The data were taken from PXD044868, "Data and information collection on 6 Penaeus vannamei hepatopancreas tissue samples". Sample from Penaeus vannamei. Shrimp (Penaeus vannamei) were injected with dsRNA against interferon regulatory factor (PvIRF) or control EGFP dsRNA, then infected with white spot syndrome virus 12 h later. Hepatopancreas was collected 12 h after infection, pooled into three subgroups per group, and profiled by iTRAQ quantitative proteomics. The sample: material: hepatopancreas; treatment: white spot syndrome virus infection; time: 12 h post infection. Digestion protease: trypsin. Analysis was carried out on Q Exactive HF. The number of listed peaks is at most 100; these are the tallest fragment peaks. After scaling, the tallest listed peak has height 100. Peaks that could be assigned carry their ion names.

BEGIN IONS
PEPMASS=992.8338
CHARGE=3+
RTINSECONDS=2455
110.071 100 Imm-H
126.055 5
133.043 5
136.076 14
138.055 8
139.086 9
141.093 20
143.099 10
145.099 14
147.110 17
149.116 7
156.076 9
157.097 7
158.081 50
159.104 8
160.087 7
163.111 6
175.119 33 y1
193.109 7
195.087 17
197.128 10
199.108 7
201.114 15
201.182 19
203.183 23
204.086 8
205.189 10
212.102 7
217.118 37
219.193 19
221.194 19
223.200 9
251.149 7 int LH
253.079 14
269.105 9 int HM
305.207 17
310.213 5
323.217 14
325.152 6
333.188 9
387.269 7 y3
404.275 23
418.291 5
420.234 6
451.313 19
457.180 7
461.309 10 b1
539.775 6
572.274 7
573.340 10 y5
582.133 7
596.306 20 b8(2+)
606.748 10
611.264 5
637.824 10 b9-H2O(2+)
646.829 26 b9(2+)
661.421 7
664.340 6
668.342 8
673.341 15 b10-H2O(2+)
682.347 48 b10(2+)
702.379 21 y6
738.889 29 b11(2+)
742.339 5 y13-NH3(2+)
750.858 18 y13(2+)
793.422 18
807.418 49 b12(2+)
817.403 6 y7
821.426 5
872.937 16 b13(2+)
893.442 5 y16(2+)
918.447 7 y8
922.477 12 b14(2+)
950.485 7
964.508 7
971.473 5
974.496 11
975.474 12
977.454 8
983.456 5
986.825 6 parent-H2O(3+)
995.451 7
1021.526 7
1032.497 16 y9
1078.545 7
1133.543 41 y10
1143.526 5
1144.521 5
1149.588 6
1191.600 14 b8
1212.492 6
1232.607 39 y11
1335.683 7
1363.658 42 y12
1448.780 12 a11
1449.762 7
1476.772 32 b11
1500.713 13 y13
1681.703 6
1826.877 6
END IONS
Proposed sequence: [iTRAQ8plex]-RPEQFGGDTALHMVTNTDEGEVLR (confident)
PTMs: an iTRAQ 8-plex tag on the N-terminus | Elemental formula: C119[13C]7H202N37[15N]O43S | Calculated mass: 2975.4714 Da | Share of listed intensity explained: 48% | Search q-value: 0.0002 | From protein: Uncharacterized protein (C7M84_022540, A0A423U6D9) | Taxon: Penaeus vannamei | Stretches of unproven order: P2-D8, G20-E21, V22-L23